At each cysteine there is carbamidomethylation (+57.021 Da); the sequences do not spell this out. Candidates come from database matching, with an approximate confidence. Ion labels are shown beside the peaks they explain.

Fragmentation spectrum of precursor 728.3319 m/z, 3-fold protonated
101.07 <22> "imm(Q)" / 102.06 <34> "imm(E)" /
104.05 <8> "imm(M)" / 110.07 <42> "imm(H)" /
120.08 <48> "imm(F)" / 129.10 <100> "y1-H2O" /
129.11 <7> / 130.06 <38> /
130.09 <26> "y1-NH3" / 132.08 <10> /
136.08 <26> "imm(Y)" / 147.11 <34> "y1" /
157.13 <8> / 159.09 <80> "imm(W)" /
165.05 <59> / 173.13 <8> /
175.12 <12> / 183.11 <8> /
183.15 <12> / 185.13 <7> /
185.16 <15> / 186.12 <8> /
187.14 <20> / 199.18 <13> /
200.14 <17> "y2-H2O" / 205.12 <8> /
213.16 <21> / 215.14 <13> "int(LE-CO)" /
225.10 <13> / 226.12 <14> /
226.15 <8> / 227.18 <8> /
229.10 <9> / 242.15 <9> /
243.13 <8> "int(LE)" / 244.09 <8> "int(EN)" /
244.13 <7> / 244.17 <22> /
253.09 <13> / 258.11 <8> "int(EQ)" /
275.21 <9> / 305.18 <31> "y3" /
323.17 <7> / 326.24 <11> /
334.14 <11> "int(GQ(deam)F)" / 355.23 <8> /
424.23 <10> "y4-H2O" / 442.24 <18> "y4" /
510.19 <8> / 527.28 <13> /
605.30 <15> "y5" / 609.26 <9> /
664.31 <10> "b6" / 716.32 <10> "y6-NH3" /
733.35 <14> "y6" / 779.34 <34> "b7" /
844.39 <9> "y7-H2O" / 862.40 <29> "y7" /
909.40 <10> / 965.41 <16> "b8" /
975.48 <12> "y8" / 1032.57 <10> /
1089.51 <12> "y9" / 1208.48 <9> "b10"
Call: KMGQ(deam)FADWENLEQYHSAK
How sure: 0.90
Chemical formula: C97H139N25O31S
Monoisotopic mass: 2181.9790 Da
Explained intensity: 62%
Backbone bonds with an ion: 11 of 17
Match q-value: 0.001
Neutral mass: 2181.974 Da
Residues whose order the peaks leave open: K1-A6, S16-A17

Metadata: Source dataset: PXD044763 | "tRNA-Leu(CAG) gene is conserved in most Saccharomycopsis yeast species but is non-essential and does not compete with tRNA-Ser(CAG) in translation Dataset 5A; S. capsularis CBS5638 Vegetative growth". The origin of the sample is Saccharomycopsis capsularis. Experimental condition: strain: CBS5638; material: cells; time: 3 days (vegetative growth); medium: YPD agar. Protease used: trypsin. Measured on Q Exactive (HCD).